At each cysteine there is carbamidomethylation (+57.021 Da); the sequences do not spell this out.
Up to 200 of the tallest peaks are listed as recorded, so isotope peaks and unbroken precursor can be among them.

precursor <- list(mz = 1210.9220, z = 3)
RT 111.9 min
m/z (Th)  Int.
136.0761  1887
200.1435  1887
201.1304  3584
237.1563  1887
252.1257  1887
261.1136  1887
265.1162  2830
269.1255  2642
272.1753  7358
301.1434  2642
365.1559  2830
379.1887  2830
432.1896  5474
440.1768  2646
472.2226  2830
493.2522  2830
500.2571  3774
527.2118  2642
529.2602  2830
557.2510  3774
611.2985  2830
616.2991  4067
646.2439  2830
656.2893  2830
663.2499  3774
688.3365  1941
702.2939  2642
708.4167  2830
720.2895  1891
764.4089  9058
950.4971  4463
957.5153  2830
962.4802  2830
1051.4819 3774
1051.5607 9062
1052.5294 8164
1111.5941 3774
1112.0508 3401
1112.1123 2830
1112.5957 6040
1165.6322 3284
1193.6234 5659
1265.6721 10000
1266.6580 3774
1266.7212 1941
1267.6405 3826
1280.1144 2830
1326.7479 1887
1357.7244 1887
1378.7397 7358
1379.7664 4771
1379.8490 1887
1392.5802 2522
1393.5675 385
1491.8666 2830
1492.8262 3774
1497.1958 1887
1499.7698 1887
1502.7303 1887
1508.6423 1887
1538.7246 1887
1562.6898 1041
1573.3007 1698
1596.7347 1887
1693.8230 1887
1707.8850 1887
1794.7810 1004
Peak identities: y2 at 272.1753, y7 at 764.4089, y8 at 950.4971, y9 at 1051.5607, y11 at 1265.6721, y12 at 1378.7397, y13 at 1491.8666, y20(2+) at 1111.5941, b6 at 557.2510, b5-H2O at 440.1768, a6 at 529.2602, int PGN at 269.1255, int PGNY at 432.1896, int YSFE at 527.2118, imm. Y at 136.0761
Putative peptide: DLGDGVYSFEYYPTTPGNYIITITWGGQHIPR
Est. probability: 0.90
Chemical formula: C169H240N40O50
Matched intensity: 34%
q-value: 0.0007
Precursor neutral mass: 3629.744 Da
Residues whose order the peaks leave open: D1-V6, Y7-Y12, P13-Y19, T22-I23, G26-I30, P31-R32

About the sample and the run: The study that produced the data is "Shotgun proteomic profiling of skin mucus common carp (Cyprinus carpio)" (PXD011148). Sample origin: Cyprinus carpio. The peptides result from digestion with trypsin. Spectrometer: TripleTOF 5600.